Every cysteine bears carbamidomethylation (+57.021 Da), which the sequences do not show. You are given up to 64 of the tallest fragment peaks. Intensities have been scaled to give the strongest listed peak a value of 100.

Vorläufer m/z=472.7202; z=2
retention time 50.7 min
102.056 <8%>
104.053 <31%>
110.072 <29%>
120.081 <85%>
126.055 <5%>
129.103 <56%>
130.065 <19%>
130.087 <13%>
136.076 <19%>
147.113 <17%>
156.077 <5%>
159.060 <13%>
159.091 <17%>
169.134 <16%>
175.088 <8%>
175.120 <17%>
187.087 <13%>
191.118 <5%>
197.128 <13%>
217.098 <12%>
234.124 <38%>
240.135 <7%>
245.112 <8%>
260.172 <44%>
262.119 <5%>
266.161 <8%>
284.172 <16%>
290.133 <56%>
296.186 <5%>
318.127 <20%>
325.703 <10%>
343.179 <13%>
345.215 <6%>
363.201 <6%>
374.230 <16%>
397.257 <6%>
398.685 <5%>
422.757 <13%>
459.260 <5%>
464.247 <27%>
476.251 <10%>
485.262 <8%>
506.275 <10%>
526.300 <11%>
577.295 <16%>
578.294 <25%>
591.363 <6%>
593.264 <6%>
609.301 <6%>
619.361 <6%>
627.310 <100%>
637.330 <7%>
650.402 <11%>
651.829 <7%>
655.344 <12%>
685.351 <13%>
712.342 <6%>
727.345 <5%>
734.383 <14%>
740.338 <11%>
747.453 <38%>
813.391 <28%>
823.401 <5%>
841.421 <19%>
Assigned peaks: y(1) at 175.120, y(3) at 363.201, y(4) at 464.247, y(5) at 627.310, y(6) at 813.391, b(2) at 318.127, y(5)-H2O at 609.301, y(6)-NH3^2+ at 398.685, a(2) at 290.133, immonium M at 104.053, immonium Y at 136.076, immonium W at 159.091
Ranked matches:
  MWYTSTR (99%)
Monoisotopic mass: 943.4222 Da
Mass error: +3.9 ppm
Intensity explained: 30%
Source protein: Threonine synthase-like 2 (Thnsl2, Q80W22)
Protein positions: 1-7
Organism: Mus musculus
Observed mass: 943.426 Da
Order not fixed by the main ion series: S5-T6
Probably mixed in: VRYSLDPENPTK (3+, m/z 473.58): y(1) at 147.113, y(3) at 345.215, y(4) at 459.260, b(4) at 506.275, b(5) at 619.361, y(6) at 685.351, b(6) at 734.383

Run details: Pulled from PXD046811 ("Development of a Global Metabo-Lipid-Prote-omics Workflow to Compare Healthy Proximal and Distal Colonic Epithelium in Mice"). Sample from Mus musculus. Digestion was done with trypsin. Instrument: Q Exactive HF-X (fragmentation by HCD).